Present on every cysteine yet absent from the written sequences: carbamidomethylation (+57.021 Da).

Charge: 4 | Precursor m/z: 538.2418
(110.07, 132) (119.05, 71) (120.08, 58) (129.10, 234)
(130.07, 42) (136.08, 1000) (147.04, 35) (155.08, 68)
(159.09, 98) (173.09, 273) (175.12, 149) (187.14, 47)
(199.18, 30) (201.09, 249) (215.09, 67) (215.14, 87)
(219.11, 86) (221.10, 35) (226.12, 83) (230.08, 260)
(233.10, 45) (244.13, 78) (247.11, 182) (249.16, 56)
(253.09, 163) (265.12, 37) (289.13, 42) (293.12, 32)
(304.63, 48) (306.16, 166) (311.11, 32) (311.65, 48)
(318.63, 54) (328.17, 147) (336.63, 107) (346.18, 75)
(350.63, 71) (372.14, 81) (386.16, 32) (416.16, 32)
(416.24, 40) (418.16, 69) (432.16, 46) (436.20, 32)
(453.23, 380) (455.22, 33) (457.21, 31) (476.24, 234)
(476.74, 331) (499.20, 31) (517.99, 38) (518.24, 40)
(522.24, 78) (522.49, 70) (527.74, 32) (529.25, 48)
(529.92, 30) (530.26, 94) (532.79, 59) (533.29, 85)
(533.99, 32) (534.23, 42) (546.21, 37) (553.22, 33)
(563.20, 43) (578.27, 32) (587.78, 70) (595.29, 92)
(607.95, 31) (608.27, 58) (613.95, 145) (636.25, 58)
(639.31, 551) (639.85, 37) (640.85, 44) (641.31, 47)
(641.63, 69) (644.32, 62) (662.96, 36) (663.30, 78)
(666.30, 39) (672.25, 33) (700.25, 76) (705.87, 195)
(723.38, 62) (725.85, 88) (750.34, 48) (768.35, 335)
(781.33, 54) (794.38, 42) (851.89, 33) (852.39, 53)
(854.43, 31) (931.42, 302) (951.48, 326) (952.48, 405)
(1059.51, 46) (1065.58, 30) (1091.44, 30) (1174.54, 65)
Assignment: YM[Oxidation]HDHYLDKYEWFMR
Posterior probability: 0.99
Modifications: oxidation on M2
Error: +9.1 ppm
Explained intensity: 52%
Bond coverage: 14 of 14
Observed mass: 2148.938 Da
Residues the ladder does not order: none
Matched peaks:
y1 +R	175.12
y2 +M	306.16
y3 +F	453.23
y4 +W	639.31
y5 +E	768.35
y6 +Y	931.42
y7 +K	1059.51
y7^2	530.26
y8 +D	1174.54
y8^2	587.78
y9^2 +L	644.32
y10^2 +Y	725.85
y11^2 +H	794.38
y11^3	529.92
y12^2 +D	851.89
y13^3 +H	613.95
y14^3 +M[Oxidation]	662.96
b2 +YM[Oxidation]	311.11
b4 +HD	563.20
b5 +H	700.25
b5^2	350.63
b6^2 +Y	432.16
b8 +LD	1091.44
b8^2	546.21
y2-NH3	289.13
y3-NH3	436.20
y4-NH3^2	311.65
y5-H2O	750.34
y6-H2O^2	457.21
b2-CH4SO	247.11
b4-CH4SO	499.20
precursor-CH4SO^4	522.24
precursor-NH3^4	533.99
int(DK)	244.13
int(HD)	253.09
int(YE-CO)	265.12
int(YE)	293.12
int(DHY)	416.16
int(DHYL)	529.25
int(HDHY)	553.22
immonium H	110.07
immonium F	120.08
immonium Y	136.08
immonium W	159.09
precursor-CH4SO^4 13C	522.49
y14^3 13C	663.30
y12^2 13C	852.39
Likely interfering peptide: AEMTLIPMKGEFSR (3+, m/z 537.28): b2 201.09, y5 595.29, y6 723.38, y7 854.43, y8 951.48

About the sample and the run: The sample comes from Homo sapiens. Peptides were produced with trypsin as the protease. The method of fragmentation was HCD.